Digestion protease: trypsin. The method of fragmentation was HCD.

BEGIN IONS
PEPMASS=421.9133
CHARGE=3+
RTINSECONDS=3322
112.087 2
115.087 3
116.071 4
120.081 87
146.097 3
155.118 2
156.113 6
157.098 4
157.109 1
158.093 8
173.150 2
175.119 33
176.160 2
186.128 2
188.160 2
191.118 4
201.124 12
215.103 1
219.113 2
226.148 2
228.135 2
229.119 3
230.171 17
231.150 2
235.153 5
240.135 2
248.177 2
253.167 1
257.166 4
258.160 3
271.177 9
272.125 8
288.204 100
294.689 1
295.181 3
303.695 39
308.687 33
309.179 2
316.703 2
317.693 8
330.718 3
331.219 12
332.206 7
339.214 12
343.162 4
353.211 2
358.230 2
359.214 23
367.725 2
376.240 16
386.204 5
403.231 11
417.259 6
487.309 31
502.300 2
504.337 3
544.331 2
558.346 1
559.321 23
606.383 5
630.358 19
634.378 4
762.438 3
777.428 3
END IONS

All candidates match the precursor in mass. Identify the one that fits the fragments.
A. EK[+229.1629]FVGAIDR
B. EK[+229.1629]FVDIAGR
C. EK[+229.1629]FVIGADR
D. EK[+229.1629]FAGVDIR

Answer: D (EK[+229.1629]FAGVDIR). The number of matched b and y ions is 7 for A, 6 for B, 6 for C and 12 for D.

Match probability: 99%
Peak annotations: 288.204 = y2 | 120.081 = immonium F | 308.687 = b3-H2O++ | 175.119 = y1 | 487.309 = b2 | 559.321 = y5 | 630.358 = y6 | 230.171 = intact tag | 201.124 = int(DI-CO) | 403.231 = y3 | 271.177 = y2-NH3 | 158.093 = y1-NH3 | 317.693 = b3++ | 272.125 = int(GVD) | 606.383 = a3 | 235.153 = b2-H2O++ | 386.204 = y3-NH3 | 191.118 = int(FA-CO) | 343.162 = int(AGVD) | 157.098 = int(GV) | 634.378 = b3 | 762.438 = b5 | 229.119 = int(DI) | 777.428 = y7 | 502.300 = y4 | 112.087 = immonium R-NH3 | 228.135 = int(AGV) | 353.211 = b4++ | 219.113 = int(FA) | 309.179 = b3-NH3++ | 215.103 = int(VD) | 157.109 = y1-H2O